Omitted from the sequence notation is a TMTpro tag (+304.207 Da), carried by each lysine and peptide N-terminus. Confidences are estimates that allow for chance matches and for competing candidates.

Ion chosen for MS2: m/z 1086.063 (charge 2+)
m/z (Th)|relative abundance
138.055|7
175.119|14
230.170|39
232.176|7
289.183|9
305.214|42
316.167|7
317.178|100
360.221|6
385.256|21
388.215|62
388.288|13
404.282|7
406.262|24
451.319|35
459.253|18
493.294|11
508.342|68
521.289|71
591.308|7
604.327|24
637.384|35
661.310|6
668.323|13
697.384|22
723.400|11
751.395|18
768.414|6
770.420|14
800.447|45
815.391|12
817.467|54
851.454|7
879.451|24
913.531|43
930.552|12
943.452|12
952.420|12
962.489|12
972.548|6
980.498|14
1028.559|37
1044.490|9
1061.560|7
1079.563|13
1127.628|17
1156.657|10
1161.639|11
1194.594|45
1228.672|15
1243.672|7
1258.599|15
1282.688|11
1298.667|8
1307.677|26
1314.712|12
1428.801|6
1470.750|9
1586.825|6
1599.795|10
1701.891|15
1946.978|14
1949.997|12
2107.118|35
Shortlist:
1. TDM[Oxidation]FQTVDLYEGK (99%)
Modifications: oxidation on M3
Chemical formula: C84[13C]14H153N17[15N]4O31S
Bonds covered: 12 of 12
Residues the ladder does not order: none
Matched peaks: y1 (451.319); y2 (508.342); y3 (637.384); y4 (800.447); y5 (913.531); y6 (1028.559); y7 (1127.628); y8 (1228.672); b1 (406.262); b2 (521.289); b3 (668.323); b4 (815.391); b5 (943.452); b6 (1044.490); b8 (1258.599); b3-CH4SO (604.327); b4-CH4SO (751.395); b5-CH4SO (879.451); b6-CH4SO (980.498); b7-CH4SO (1079.563); b8-CH4SO (1194.594); b9-CH4SO (1307.677); b10-CH4SO (1470.750); b11-CH4SO (1599.795); a2 (493.294); whole tag (305.214)

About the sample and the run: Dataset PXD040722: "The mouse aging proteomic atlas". The sample comes from Mus musculus. Sample details: strain: C57BL/6J; genotype: wild type; mixed in run: ages 6, 15, 24 and 30 months. Digested with trypsin. Instrument for these spectra: Orbitrap Fusion Lumos.